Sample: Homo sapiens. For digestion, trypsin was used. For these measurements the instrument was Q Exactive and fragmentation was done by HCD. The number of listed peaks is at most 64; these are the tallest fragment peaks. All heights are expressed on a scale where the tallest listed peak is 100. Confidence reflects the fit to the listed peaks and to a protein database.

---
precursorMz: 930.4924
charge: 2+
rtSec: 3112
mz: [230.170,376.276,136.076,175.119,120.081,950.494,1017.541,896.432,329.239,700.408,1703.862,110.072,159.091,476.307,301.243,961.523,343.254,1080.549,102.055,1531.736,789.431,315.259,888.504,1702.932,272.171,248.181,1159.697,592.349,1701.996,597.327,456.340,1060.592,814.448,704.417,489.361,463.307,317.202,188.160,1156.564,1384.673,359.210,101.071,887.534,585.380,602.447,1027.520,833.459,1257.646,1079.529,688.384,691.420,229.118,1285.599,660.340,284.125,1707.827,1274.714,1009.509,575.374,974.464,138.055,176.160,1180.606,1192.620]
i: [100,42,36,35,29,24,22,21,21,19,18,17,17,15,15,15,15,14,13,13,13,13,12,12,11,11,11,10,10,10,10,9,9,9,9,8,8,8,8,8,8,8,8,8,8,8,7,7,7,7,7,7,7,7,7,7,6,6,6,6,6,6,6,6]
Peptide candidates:
#1 (+229.16)-VFVEEQVYSEFVR - 99%
Monoisotopic mass: 1858.9668 Da | Error: +1.8 ppm | Intensity explained: 43% | Bonds covered: 8 of 12 | From protein: Retinaldehyde dehydrogenase 3 (ALDH1A3, P47895) | Residues: 320-332 | Precursor neutral mass: 1858.970 Da | Order taken from the database: Y8-V12
Assigned peaks:
m/z 175.119: y(1)
m/z 1027.520: y(8)
m/z 1156.564: y(9)
m/z 1285.599: y(10)
m/z 1384.673: y(11)
m/z 1531.736: y(12)
m/z 329.239: b(1)
m/z 476.307: b(2)
m/z 575.374: b(3)
m/z 704.417: b(4)
m/z 833.459: b(5)
m/z 961.523: b(6)
m/z 1060.592: b(7)
m/z 1009.509: y(8)-18
m/z 301.243: a(1)
m/z 101.071: Q immonium
m/z 102.055: E immonium
m/z 120.081: F immonium
m/z 136.076: Y immonium
m/z 230.170: whole tag